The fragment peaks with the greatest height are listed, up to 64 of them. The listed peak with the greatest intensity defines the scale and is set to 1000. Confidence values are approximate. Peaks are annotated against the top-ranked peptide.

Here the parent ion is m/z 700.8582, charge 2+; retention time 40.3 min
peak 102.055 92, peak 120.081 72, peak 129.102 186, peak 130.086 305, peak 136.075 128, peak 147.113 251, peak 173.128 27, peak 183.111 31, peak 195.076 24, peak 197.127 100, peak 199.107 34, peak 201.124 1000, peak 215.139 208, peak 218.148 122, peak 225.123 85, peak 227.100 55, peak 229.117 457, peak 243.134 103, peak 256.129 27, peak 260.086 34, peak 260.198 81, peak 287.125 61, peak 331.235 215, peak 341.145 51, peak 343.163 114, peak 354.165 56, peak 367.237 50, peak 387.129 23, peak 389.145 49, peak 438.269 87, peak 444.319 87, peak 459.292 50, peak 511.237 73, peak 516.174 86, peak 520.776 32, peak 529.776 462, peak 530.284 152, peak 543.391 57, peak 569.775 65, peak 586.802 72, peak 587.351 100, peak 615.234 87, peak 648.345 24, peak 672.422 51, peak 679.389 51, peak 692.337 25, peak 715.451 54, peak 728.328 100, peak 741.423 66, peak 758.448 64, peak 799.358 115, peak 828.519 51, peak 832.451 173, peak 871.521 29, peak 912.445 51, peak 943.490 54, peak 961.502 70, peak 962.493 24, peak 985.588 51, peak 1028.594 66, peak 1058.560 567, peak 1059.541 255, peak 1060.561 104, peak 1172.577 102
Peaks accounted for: y1 (147.113); y2 (260.198); y3 (331.235); y4 (444.319); y5 (543.391); y6 (672.422); y7 (832.451); y8 (961.502); y9 (1058.560); y9^2 (529.776); y10 (1172.577); y10^2 (586.802); b2 (229.117); b3 (343.163); y1-H2O (129.102); y1-NH3 (130.086); y8-H2O (943.490); y9-H2O^2 (520.776); a2 (201.124); parent-NH3^2 (692.337); int. NPE (341.145); int. PEC[Carbamidomethyl]E (516.174); int. PEC[Carbamidomethyl]EVI (728.328); immonium E (102.055)
Possible identities:
* DINPEC[Carbamidomethyl]EVIALK, 99%
Chemical formula: C60H101N15O21S; Calculated monoisotopic mass: 1399.7017 Da; Error: +0.1 ppm; Explained intensity: 62%; Cleavages seen: 10 of 11; Source protein: tRNA threonylcarbamoyladenosine dehydratase (tcdA, O32037); Organism: Bacillus subtilis; Specificity: one end was not made by the enzyme; Order taken from the database: D1-I2

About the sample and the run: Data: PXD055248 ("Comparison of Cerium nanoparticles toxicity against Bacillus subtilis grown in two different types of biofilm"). Species: Bacillus subtilis. Experimental condition: strain: NCIB3610. The protein sample was treated with trypsin for digestion. Note that the instrument was Q Exactive.